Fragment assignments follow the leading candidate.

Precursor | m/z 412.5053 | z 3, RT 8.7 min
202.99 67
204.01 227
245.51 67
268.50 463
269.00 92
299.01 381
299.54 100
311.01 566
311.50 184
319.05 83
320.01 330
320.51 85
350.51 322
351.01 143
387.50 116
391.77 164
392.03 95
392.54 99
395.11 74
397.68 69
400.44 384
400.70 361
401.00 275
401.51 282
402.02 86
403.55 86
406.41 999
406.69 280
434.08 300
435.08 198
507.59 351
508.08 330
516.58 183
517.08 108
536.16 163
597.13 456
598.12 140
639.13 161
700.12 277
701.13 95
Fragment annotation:
  204.01 y2+
  319.05 y3+
  434.08 y4+
  597.13 y5+
  299.01 y5++
  700.12 y6+
  350.51 y6++
  401.00 y7++
  536.16 b5+
  268.50 b5++
  639.13 b6+
  320.01 b6++
  516.58 b9++
  311.01 b6-H2O++
  507.59 b9-H2O++
  406.41 precursor-H2O+++
  598.12 y5+ M+1
  701.13 y6+ M+1
Peptide matches:
1. PHEATCYDDGK, probability 99%
Monoisotopic mass: 1234.4925 Da
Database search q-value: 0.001
Protein: Fibronectin (FN1, P02751)
Position in protein: 2381-2391
Taxon: Homo sapiens
Peptide ends: one end was not made by the enzyme
Residues whose order the peaks leave open: P1-A4, G10-K11

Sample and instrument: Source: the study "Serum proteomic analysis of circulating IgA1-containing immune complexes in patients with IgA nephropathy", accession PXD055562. Sample: Homo sapiens. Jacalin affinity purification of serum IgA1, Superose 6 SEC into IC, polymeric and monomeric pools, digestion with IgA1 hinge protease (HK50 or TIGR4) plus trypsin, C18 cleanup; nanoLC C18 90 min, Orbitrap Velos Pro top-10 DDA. The protein sample was treated with trypsin for digestion. The spectra come from LTQ Orbitrap Velos, and fragmentation was by CID. The fragment scans are low resolution (about ±0.5 m/z).